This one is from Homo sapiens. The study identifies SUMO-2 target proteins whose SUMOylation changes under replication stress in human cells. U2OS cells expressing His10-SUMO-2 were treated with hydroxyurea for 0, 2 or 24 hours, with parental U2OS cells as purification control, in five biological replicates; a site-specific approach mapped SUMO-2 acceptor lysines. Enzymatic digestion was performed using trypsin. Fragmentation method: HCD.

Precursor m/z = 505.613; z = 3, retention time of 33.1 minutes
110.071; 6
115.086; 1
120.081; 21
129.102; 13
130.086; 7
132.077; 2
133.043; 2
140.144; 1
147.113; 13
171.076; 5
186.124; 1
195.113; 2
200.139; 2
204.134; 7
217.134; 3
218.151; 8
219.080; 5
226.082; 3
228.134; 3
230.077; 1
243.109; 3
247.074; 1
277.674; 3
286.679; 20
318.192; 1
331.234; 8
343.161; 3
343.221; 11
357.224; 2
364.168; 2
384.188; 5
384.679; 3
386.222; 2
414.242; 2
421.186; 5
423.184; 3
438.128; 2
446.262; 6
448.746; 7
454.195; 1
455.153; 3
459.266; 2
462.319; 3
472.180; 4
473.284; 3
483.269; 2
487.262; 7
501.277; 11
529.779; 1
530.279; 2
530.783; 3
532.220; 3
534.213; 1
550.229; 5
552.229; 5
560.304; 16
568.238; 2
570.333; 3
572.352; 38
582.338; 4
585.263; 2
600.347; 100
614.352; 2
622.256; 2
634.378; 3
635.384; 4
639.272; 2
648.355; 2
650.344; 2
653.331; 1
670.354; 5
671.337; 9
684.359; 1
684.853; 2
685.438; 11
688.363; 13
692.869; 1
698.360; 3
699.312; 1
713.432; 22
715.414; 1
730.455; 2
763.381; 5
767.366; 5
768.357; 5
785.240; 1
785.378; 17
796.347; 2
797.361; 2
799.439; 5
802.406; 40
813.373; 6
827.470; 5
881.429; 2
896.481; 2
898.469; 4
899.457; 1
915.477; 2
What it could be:
- LSRGSVINQNDLAK	99%
Mods: none
Formula: C63H111N21O22
Monoisotopic mass: 1513.8213 Da
Explained intensity: 62%
From protein: Zinc finger transcription factor Trps1 (TRPS1, Q9UHF7)
Precursor neutral mass: 1513.817 Da
Residues whose order the peaks leave open: L1-R3
Fragment annotation: 129.102 y1-H2O, 130.086 y1-NH3, 147.113 y1, 200.139 y2-H2O, 218.151 y2, 228.134 int IN, 230.077 int ND, 243.109 int NQ, 331.234 y3, 343.161 int NDL, 357.224 b3, 414.242 b4, 446.262 y4, 472.180 int NQND, 473.284 a5, 483.269 b5-H2O, 501.277 b5, 560.304 y5, 572.352 a6, 582.338 b6-H2O, 600.347 b6, 670.354 y6-H2O, 671.337 y6-NH3, 685.438 a7, 688.363 y6, 692.869 y13-NH3^2, 713.432 b7, 785.378 y7-NH3, 802.406 y7, 827.470 b8, 898.469 y8-NH3
Looks chimeric with: RHQLVHTGEKPFQC[Carbamidomethyl]TFEGC[Carbamidomethyl]GK/5 at m/z 504.05, with 204.134 y2, 364.168 y3, 421.186 y4, 550.229 y5, 634.378 b5